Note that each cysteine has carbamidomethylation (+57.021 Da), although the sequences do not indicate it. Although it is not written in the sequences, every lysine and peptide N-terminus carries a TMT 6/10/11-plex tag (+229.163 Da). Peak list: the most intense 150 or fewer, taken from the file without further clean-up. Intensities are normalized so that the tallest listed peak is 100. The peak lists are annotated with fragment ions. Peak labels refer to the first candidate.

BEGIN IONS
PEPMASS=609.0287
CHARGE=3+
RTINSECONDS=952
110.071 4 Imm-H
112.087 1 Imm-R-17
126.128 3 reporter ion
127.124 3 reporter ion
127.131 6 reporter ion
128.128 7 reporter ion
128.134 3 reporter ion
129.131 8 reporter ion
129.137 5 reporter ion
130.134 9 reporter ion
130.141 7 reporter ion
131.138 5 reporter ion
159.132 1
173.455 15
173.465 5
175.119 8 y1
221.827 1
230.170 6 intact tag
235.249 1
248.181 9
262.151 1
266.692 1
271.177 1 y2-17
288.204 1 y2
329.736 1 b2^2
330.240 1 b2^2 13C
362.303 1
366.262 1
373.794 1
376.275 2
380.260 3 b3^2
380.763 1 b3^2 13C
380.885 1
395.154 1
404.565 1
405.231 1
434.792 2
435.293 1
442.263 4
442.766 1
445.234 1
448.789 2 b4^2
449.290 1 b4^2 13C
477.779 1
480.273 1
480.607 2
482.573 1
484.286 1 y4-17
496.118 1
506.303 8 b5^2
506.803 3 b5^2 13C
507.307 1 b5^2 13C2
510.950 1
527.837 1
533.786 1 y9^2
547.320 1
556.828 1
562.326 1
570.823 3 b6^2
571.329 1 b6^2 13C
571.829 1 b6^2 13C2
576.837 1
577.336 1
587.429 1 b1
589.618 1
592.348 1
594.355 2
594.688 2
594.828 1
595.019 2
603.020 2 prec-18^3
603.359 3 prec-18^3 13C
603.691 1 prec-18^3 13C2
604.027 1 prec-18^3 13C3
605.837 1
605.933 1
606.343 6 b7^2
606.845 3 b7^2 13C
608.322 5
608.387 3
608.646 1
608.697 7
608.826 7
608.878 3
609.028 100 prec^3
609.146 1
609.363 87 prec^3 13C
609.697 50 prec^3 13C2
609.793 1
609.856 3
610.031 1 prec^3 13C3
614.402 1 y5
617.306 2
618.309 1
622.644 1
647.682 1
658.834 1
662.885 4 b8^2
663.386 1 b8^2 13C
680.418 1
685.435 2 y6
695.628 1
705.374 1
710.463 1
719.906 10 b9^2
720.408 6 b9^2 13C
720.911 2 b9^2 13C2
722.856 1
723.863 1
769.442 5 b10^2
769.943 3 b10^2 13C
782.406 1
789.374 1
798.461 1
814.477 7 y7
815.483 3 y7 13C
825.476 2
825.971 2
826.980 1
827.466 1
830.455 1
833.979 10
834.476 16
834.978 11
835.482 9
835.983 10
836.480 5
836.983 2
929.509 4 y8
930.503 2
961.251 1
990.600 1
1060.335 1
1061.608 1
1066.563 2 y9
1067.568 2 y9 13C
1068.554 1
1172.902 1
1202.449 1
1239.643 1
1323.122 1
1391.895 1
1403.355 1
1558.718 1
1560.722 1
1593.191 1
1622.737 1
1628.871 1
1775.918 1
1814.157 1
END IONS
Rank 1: KATHDEAINVLR
Confidence in the match: high
Elemental formula: C74[13C]8H139N21[15N]2O23 | Intensity explained: 67% | Bonds covered: 11 of 11 | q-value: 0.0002 | Protein match: Multiple PDZ domain protein (MPDZ, O75970) | Measured neutral mass: 1824.064 Da

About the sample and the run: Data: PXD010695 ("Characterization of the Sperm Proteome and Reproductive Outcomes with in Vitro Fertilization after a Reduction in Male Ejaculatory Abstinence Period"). Sample: Homo sapiens. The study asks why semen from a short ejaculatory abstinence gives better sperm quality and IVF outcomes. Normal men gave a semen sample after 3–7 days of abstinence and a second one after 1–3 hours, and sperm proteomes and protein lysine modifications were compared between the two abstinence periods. Sample conditions: material: sperm from semen; clinical group: normal. Digestion protease: trypsin. MS/MS on Orbitrap Fusion, fragmentation by HCD.